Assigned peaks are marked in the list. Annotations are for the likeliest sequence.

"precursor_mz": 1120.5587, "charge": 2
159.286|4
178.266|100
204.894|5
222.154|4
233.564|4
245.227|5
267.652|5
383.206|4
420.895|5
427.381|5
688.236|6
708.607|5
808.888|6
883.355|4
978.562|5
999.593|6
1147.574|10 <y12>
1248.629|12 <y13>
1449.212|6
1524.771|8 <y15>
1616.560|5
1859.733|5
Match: LSLQNC(+57.02)YLTGAGC(+57.02)GVLSGTLR
Estimated probability: 60%
Observed mass: 2239.103 Da

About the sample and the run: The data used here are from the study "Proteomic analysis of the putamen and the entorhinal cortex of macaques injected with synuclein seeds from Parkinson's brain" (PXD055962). Recorded for this sample: organism: Papio (baboon). Digestion of the proteins employed trypsin. Peptides were fragmented with HCD and the spectra were recorded on Orbitrap Fusion Lumos.